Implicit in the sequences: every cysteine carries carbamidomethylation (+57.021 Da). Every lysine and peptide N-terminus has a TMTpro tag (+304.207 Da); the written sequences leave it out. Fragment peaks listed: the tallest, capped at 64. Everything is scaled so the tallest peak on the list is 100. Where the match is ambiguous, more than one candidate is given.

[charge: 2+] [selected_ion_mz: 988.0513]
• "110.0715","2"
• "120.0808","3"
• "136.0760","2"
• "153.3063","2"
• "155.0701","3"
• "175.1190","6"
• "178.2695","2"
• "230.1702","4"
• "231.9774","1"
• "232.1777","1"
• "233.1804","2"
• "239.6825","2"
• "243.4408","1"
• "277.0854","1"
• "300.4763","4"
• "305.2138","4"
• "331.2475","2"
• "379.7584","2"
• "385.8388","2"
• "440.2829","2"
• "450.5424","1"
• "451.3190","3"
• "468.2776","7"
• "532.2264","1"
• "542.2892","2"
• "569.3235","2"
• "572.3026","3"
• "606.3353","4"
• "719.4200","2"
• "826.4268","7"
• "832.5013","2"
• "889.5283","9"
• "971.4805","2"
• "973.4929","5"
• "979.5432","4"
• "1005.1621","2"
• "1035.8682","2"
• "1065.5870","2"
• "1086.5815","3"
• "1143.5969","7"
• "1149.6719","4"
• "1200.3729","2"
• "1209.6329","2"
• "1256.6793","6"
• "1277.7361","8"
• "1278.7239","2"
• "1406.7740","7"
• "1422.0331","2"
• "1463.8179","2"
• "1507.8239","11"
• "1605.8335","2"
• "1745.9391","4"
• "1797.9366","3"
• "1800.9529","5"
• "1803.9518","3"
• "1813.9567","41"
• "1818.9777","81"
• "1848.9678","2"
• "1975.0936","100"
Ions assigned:
| m/z | ion |
|---|---|
| 175.1190 | y1 +R |
| 606.3353 | y5 |
| 719.4200 | y6 +I |
| 832.5013 | y7 +L |
| 889.5283 | y8 +G |
| 1149.6719 | y10 +FL |
| 1277.7361 | y11 +Q |
| 1406.7740 | y12 +E |
| 1507.8239 | y13 +T |
| 468.2776 | b1 +Y |
| 569.3235 | b2 +T |
| 826.4268 | b4 +EQ |
| 973.4929 | b5 +F |
| 1086.5815 | b6 +L |
| 1143.5969 | b7 +G |
| 1256.6793 | b8 +L |
| 440.2829 | a1 |
| 979.5432 | precursor-NH3^2+ |
| 1975.0936 | precursor |
| 120.0808 | F immonium |
| 136.0760 | Y immonium |
| 305.2138 | intact tag |
Interpretation: YTEQFLGLIGQFVR, 0.99
Molecular formula: C87[13C]7H144N20[15N]2O24 | Calculated monoisotopic mass: 1974.0899 Da | Intensity explained: 51% | Cleavages seen: 10 of 13 | Protein's organism: Python bivittatus | Neutral mass: 1974.088 Da

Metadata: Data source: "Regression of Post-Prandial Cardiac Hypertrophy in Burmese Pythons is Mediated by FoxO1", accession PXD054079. Origin (species): Python bivittatus. Sample conditions: material: heart ventricle tissue; mixed: pooled feeding timepoints (TMT multiplex). Protein cleavage by trypsin. Instrument: Q Exactive HF-X. Peaks come from MaxQuant's processed lists, in which most multiply charged fragments are given as 1+.